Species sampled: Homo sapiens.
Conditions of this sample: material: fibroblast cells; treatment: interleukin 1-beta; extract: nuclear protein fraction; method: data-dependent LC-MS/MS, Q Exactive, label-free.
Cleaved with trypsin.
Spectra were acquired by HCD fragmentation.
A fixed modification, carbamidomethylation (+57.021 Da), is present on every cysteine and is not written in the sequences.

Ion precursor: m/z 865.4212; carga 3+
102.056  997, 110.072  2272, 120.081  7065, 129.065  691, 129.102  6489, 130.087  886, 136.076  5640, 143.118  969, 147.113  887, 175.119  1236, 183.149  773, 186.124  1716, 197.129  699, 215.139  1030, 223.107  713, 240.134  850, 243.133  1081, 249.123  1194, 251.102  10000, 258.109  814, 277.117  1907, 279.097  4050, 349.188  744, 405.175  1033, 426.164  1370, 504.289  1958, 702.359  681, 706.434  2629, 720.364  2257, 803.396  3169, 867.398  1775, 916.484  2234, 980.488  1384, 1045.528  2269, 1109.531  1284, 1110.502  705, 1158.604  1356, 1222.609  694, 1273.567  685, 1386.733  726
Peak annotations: 251.10 is a2, 120.08 is immonium F, 129.10 is y1-H2O, 136.08 is immonium Y, 279.10 is b2, 803.40 is y8-CH4SO, 1045.53 is y10-CH4SO, 720.36 is y7, 916.48 is y9-CH4SO, 504.29 is y5, 277.12 is internal FE, 867.40 is y8, 186.12 is y2-H2O, 980.49 is y9, 426.16 is b3, 1158.60 is y11-CH4SO, 1109.53 is y10, 249.12 is internal FE-CO, 243.13 is internal IE, 405.18 is internal FEQ, 215.14 is internal IE-CO, 102.06 is immonium E, 147.11 is y1, 130.09 is y1-NH3, 258.11 is internal EQ, 349.19 is internal YGK, 1222.61 is y11, 1273.57 is b10, 702.36 is y7-H2O
Likeliest peptide: DYFEQYGKIEVIEIM[+15.9949]TDRGSGK
Confidence: high
Elemental formula: C114H176N28O39S
Error: +1.8 ppm
Bonds covered: 10 of 21
Neutral mass: 2593.242 Da
Residues the ladder does not order: D1-Y2, E4-E10, T16-D17, R18-G21